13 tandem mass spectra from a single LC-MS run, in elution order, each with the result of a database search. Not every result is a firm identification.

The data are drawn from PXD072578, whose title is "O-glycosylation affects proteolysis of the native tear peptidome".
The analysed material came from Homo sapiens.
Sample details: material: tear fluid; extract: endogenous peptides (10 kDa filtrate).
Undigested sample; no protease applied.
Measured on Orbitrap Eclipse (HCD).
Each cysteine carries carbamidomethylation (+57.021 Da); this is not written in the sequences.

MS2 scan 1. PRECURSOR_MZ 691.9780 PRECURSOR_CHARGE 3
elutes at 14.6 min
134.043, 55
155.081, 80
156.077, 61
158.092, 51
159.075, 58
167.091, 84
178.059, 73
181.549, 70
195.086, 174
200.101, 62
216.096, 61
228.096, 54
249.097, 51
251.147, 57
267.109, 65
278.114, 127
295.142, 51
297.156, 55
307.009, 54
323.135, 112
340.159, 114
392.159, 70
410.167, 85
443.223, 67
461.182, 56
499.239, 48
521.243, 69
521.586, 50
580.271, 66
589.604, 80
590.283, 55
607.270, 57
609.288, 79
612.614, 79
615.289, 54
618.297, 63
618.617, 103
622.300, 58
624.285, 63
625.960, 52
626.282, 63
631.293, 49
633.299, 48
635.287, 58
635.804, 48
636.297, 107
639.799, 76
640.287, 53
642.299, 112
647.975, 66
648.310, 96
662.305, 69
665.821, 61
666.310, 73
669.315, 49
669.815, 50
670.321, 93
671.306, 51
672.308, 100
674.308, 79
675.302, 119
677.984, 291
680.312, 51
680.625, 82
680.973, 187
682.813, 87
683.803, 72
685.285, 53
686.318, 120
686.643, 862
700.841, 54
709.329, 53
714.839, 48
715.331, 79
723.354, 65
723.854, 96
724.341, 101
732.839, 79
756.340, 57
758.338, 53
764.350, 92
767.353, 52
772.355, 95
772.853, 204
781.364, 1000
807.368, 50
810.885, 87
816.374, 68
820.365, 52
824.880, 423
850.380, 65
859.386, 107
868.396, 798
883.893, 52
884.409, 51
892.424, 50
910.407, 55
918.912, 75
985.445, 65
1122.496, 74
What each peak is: none
Proposed peptide: no confident match
Neutral mass: 2072.912 Da

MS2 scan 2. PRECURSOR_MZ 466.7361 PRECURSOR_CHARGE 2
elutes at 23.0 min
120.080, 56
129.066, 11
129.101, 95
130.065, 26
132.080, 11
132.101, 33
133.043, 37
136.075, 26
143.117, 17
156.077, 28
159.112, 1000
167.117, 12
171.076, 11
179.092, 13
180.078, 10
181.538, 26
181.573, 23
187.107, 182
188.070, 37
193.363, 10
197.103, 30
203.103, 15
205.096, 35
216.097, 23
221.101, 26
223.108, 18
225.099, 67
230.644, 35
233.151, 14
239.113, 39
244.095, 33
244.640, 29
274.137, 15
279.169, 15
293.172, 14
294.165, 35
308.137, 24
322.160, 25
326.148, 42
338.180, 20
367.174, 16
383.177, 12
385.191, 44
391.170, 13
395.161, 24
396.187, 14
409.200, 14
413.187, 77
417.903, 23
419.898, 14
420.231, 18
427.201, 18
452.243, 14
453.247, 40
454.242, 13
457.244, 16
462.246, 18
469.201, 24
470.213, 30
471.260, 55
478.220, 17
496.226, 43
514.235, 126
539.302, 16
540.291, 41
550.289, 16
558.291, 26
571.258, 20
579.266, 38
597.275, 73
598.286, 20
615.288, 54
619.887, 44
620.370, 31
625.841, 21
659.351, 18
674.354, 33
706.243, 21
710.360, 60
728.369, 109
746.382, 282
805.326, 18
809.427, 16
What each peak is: 132.101: y1, 233.151: y2, 471.260: y4, 558.291: y5, 659.351: y6, 746.382: y7, 187.107: b2, 274.137: b3, 453.247: y4-H2O, 728.369: y7-H2O, 159.112: a2, 197.103: SH-CO internal, 203.103: TT internal, 225.099: SH internal, 239.113: HT internal, 308.137: TSH-H2O internal, 326.148: TSH internal
Proposed peptide: SVSTSHTTI (fairly high, 85%) / something unlisted (very low, 15%)
Modified residues: none | Bonds covered: 6 of 8 | Protein match: Keratin, type II cytoskeletal 1 (KRT1, P04264) | Neutral mass: 931.458 Da | Order not shown by the fragments: S1-V2, H6-T7

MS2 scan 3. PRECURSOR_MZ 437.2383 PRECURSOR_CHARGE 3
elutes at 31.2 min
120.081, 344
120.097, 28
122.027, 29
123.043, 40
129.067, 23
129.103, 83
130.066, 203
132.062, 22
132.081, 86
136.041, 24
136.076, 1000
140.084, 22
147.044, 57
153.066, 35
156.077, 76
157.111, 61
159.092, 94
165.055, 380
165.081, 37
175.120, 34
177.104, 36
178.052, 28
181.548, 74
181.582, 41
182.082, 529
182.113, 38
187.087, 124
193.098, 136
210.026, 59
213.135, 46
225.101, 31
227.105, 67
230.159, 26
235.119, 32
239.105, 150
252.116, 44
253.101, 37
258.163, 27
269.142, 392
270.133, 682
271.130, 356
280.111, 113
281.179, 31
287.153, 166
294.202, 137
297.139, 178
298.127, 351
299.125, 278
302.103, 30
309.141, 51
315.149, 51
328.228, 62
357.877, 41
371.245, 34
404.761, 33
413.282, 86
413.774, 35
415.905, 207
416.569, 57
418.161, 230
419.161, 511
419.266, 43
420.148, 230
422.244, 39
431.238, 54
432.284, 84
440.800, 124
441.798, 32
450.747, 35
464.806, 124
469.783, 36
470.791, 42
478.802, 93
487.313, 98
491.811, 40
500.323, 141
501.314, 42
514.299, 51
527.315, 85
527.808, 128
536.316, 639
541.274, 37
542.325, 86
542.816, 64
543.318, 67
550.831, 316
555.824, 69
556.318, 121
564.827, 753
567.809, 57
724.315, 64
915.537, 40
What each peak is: 182.082: y1, 239.105: y2, 258.163: b2, 371.245: b3, 328.228: b5 2+, 413.282: b7 2+, 478.802: b8 2+, 536.316: b9 2+, 564.827: b10 2+, 404.761: b7-NH3 2+, 527.315: b9-H2O 2+, 527.808: b9-NH3 2+, 555.824: b10-H2O 2+, 556.318: b10-NH3 2+, 431.238: precursor-H2O 3+, 136.076: Imm-Y
Proposed peptide: RTLKRLGMDGY (fairly high, 95%)
Modified residues: none | Bonds covered: 7 of 10 | Protein match: Lysozyme C (LYZ, P61626) | Neutral mass: 1308.693 Da | Order not shown by the fragments: R1-T2, K4-R5, L6-G7

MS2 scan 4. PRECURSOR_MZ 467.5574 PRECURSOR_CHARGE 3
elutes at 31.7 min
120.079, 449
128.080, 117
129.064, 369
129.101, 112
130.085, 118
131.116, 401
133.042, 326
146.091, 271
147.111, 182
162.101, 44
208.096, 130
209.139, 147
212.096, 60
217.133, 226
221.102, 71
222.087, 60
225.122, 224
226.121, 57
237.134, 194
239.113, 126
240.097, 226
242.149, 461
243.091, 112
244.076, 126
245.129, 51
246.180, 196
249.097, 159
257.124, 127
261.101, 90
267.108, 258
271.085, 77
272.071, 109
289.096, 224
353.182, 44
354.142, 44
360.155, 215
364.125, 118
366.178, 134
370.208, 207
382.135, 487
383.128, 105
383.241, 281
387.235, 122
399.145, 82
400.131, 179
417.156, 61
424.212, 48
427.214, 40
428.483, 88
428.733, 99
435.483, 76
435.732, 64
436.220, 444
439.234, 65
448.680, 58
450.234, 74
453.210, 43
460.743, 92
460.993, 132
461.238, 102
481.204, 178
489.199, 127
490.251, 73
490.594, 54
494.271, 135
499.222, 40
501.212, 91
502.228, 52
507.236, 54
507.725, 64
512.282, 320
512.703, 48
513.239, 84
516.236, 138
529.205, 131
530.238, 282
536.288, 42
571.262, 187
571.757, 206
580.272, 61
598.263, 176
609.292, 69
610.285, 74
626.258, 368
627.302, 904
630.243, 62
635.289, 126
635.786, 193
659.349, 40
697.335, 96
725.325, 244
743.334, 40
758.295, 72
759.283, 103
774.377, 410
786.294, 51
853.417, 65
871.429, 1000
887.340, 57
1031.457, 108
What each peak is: 147.111: y1, 246.180: y2, 383.241: y3, 512.282: y4, 774.377: y6, 871.429: y7, 436.220: y7 2+, 1031.457: y8, 516.236: y8 2+, 580.272: y9 2+, 242.149: b2, 370.208: b3, 530.238: b4, 627.302: b5, 129.101: y1-H2O, 130.085: y1-NH3, 494.271: y4-H2O, 610.285: y5-NH3, 853.417: y7-H2O, 427.214: y7-H2O 2+, 507.236: y8-H2O 2+, 507.725: y8-NH3 2+, 571.262: y9-H2O 2+, 571.757: y9-NH3 2+, 635.289: y10-H2O 2+, 635.786: y10-NH3 2+, 225.122: b2-NH3, 353.182: b3-NH3, 609.292: b5-H2O, 209.139: HV-CO internal, 217.133: PF-CO internal, 237.134: HV internal, 239.113: EH-CO internal, 245.129: PF internal, 249.097: EH-H2O internal, 257.124: QQ internal, 261.101: QC-CO internal, 267.108: EH internal, 289.096: QC internal, 360.155: PFD internal, 364.125: DEH-H2O internal, 366.178: EHV internal, 382.135: DEH internal, 417.156: QQC internal, 481.204: DEHV internal, 489.199: PFDE internal, 529.205: FDEH internal, 626.258: PFDEH internal, 725.325: PFDEHV internal, 120.079: Imm-F, 133.042: Imm-C(cam)
Proposed peptide: LQQCPFDEHVK (high, 98%)
Modified residues: only the fixed ones | Bonds covered: 8 of 10 | Protein match: Albumin (ALB, P02769) | Neutral mass: 1399.650 Da | Order not shown by the fragments: L1-Q2, F6-D7

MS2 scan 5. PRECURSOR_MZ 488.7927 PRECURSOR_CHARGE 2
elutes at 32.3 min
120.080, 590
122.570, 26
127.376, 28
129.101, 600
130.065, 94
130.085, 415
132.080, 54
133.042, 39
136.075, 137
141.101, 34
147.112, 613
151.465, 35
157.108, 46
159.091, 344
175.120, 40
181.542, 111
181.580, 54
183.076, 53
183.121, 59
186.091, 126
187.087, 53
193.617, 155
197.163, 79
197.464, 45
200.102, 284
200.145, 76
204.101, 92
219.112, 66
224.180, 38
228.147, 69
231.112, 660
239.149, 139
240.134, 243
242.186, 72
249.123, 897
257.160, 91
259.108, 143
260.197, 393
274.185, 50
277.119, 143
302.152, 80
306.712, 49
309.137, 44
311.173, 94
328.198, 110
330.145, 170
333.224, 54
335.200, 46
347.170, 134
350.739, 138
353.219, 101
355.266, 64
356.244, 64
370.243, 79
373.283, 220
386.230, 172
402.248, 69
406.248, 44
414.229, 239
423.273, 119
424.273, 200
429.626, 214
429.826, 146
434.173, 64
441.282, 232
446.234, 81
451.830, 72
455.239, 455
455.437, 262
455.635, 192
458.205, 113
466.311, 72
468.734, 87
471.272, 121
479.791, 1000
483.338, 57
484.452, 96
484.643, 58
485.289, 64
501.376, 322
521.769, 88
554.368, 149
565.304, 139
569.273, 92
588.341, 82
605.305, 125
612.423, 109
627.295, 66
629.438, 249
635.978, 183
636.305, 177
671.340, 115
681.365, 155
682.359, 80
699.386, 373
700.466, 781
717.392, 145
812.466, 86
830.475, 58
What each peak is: 147.112: y1, 260.197: y2, 373.283: y3, 501.376: y4, 629.438: y5, 700.466: y6, 350.739: y6 2+, 424.273: y7 2+, 277.119: b2, 717.392: b6, 830.475: b7, 129.101: y1-H2O, 130.085: y1-NH3, 242.186: y2-H2O, 306.712: y5-NH3 2+, 259.108: b2-H2O, 330.145: b3-H2O, 458.205: b4-H2O, 699.386: b6-H2O, 812.466: b7-H2O, 249.123: a2, 479.791: precursor-H2O 2+, 200.102: AQ internal, 219.112: FA internal, 257.160: QK internal, 328.198: AQK internal, 347.170: FAQ internal, 370.243: QKL internal, 441.282: AQKL internal, 120.080: Imm-F
Proposed peptide: EFAQKLLK (high, 99%)
Modified residues: none | Bonds covered: 7 of 7 | Protein match: Extracellular glycoprotein lacritin (LACRT, Q9GZZ8) | Neutral mass: 975.571 Da | Order not shown by the fragments: none

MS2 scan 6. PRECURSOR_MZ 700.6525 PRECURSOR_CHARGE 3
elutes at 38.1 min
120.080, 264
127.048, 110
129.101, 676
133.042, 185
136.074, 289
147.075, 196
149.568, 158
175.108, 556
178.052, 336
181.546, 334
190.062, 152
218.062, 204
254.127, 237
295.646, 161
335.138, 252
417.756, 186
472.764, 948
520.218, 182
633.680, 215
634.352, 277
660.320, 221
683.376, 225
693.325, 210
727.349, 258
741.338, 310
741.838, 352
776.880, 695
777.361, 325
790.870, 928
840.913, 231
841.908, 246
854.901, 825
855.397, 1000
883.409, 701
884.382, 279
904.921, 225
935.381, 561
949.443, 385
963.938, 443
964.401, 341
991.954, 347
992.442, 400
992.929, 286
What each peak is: none
Proposed peptide: none found
Neutral mass: 2098.936 Da

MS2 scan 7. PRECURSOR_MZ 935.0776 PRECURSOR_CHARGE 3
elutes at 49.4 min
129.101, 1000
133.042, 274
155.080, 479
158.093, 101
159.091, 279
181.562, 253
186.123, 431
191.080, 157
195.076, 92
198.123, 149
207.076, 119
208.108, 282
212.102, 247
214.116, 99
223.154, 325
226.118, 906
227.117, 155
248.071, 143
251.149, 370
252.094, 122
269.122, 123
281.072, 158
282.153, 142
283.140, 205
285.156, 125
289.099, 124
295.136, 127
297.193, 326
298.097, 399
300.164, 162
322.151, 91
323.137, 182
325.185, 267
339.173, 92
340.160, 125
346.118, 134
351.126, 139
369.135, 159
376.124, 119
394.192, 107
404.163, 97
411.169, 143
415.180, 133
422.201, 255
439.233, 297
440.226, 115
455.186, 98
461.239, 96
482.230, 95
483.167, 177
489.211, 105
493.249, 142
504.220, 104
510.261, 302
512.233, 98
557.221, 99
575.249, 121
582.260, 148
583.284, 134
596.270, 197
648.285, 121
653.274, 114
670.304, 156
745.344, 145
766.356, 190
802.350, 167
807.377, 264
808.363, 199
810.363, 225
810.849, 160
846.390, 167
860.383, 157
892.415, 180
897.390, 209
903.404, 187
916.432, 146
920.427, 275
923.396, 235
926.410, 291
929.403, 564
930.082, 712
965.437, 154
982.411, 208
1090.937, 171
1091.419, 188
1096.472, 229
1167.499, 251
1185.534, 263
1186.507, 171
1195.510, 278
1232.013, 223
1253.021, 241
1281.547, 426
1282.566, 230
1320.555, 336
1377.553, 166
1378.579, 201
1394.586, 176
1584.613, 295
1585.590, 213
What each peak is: none
Proposed peptide: no peptide assigned
Neutral mass: 2802.211 Da

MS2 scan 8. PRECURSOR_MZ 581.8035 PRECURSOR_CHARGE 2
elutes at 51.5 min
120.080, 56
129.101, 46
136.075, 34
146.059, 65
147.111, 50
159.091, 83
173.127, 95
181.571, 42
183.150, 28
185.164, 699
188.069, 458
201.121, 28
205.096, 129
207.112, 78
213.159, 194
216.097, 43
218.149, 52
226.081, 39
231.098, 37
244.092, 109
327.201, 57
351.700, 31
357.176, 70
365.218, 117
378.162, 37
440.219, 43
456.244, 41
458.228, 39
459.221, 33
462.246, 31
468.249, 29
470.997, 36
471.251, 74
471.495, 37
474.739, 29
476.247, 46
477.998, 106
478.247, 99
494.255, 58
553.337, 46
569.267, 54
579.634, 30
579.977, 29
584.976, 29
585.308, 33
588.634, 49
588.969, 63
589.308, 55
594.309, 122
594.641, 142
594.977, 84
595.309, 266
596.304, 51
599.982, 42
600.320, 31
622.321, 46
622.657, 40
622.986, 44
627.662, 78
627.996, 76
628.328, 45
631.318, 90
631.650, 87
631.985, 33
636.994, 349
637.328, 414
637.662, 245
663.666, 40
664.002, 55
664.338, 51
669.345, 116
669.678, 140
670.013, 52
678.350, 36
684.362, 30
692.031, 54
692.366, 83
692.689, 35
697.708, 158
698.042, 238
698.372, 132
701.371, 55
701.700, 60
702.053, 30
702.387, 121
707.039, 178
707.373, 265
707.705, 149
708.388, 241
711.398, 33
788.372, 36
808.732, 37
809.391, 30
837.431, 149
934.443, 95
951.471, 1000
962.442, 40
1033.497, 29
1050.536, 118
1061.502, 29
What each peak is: none
Proposed peptide: no confident match
Neutral mass: 1161.592 Da

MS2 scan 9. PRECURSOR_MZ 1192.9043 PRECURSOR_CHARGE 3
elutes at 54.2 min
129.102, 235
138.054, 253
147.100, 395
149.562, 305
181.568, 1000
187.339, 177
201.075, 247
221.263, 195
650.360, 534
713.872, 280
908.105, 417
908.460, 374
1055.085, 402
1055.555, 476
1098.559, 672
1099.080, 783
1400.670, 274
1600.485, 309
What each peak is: none
Proposed peptide: not identified
Neutral mass: 3575.691 Da

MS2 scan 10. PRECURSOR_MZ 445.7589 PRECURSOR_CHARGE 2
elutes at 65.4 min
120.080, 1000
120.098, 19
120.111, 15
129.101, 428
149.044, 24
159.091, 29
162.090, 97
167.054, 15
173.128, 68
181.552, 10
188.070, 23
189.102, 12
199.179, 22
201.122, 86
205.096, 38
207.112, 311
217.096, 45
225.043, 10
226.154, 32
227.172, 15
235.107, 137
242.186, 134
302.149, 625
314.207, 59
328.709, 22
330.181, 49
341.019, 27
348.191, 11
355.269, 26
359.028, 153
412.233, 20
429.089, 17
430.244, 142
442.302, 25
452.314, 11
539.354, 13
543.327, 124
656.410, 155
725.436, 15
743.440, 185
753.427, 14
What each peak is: none
Proposed peptide: not identified
Neutral mass: 889.503 Da

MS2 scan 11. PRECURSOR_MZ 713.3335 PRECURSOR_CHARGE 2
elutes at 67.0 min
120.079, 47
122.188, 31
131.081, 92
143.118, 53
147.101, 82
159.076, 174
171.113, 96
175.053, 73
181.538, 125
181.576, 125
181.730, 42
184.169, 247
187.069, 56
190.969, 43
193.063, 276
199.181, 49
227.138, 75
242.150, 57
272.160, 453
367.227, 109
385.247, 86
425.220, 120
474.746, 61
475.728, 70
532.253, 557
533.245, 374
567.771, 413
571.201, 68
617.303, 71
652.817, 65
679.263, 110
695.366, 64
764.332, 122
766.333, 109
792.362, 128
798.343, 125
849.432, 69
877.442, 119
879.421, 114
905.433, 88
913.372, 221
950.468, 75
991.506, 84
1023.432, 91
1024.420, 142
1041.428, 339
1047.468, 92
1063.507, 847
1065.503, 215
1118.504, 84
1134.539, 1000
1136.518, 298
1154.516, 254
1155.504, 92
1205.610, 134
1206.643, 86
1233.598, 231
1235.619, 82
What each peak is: none
Proposed peptide: none found
Neutral mass: 1424.652 Da

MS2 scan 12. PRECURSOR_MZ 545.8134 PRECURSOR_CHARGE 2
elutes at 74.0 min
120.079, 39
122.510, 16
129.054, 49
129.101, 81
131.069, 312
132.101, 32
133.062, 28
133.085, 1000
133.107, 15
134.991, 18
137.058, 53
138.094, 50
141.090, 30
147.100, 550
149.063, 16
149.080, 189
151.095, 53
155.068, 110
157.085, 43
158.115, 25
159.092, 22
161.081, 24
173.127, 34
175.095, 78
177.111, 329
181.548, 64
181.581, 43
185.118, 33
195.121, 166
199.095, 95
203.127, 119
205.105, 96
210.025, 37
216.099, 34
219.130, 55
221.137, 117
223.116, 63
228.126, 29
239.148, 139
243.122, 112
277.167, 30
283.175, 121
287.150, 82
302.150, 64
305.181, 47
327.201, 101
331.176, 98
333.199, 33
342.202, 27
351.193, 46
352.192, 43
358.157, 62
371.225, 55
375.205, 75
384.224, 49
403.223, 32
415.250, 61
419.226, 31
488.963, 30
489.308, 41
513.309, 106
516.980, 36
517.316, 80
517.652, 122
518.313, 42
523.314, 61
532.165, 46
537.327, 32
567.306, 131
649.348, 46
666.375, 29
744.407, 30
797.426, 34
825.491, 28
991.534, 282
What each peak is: none
Proposed peptide: not identified
Neutral mass: 1089.612 Da

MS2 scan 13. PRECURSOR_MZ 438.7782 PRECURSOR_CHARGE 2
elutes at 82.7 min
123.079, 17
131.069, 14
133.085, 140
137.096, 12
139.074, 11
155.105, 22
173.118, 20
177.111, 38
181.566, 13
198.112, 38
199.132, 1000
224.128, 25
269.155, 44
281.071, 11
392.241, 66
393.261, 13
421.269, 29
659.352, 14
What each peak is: none
Proposed peptide: no reliable match
Neutral mass: 875.542 Da